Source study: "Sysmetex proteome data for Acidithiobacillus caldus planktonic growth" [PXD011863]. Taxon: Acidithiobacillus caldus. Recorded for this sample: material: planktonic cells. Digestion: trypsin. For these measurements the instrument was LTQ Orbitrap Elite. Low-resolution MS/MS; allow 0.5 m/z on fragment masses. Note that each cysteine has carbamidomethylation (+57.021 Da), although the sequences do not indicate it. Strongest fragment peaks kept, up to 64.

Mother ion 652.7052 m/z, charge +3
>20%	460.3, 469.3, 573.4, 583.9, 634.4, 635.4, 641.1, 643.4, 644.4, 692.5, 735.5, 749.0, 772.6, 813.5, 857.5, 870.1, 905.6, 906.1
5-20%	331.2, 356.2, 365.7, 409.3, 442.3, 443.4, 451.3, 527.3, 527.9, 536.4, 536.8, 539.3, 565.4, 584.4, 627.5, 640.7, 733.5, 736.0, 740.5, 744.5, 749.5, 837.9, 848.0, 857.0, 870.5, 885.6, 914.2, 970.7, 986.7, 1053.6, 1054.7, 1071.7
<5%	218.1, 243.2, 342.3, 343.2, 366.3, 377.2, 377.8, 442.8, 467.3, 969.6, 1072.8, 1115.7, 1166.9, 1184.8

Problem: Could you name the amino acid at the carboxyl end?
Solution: Lysine (K)

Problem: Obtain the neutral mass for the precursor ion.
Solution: Using (m/z − 1.00728) × 3, the mass is 1955.094 Da.

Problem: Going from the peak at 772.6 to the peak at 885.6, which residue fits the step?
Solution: Delta = 113.0; match: leucine or isoleucine (L/I) (residue mass 113.1).

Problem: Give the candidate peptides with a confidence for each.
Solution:
1. LNQIGTLTETLQAIELAK	99%

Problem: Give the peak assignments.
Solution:
  218.1 y2 +AK
  331.2 y3 +L
  460.3 y4 +E
  573.4 y5 +I
  644.4 y6 +A
  772.6 y7 +Q
  885.6 y8 +L
  986.7 y9 +T
  1115.7 y10 +E
  744.5 y14^2
  356.2 b3 +LNQ
  469.3 b4 +I
  740.5 b7 +GTL
  970.7 b9 +TE
  1071.7 b10 +T
  536.4 b10^2
  1184.8 b11 +L
  692.5 b13^2 +QA
  749.0 b14^2 +I
  870.1 b16^2 +EL
  905.6 b17^2 +A
  442.3 y4-H2O
  969.6 y9-NH3
  735.5 y14-H2O^2
  451.3 b4-H2O
  1053.6 b10-H2O
  527.3 b10-H2O^2
  583.9 b11-H2O^2
  627.5 b6 or y6-NH3
  813.5 b15^2 or a8
  1054.7 b10-H2O isotope
  1072.8 b10 isotope